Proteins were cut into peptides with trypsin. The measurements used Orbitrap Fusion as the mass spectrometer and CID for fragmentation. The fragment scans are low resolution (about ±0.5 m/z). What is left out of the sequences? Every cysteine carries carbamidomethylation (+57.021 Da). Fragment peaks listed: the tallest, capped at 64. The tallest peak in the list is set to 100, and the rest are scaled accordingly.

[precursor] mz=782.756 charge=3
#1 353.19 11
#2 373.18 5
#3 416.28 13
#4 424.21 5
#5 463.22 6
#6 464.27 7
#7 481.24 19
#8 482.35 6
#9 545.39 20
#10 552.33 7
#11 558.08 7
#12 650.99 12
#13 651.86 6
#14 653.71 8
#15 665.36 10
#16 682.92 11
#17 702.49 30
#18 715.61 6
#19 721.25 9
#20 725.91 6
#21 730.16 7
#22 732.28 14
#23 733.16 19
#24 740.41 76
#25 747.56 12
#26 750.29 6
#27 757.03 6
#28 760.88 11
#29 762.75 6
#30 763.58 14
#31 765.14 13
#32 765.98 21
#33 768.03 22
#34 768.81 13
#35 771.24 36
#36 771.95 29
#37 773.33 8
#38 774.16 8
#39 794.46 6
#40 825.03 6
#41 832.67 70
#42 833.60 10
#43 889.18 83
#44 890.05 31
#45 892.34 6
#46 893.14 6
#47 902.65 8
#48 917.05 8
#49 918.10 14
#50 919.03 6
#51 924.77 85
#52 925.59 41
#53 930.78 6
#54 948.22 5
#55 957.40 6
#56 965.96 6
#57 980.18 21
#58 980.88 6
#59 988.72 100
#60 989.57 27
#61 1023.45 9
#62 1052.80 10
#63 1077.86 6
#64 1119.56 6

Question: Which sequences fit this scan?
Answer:
- ELKQALEAYWQGRLDEAGLR 99%

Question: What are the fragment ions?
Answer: y(4) (416.28), y(5) (545.39), y(7) (773.33), y(10)^2 (558.08), y(11)^2 (650.99), y(12)^2 (732.28), y(13)^2 (768.03), y(14)^2 (832.67), y(15)^2 (889.18), y(16)^2 (924.77), y(17)^2 (988.72), y(18)^2 (1052.80), y(18)^3 (702.49), b(16)^2 (965.96), b(3)-H2O (353.19), b(4)-H2O (481.24), b(5)-H2O (552.33), b(6)-H2O (665.36), b(7)-H2O (794.46)

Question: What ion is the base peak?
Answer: At m/z 988.72 the ion is y(17)^2, which denotes the last 17 residues (QALEAYWQGRLDEAGLR), charge 2+.

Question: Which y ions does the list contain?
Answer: y4, y5, y7, y10, y11, y12, y13, y14, y15, y16, y17 and y18.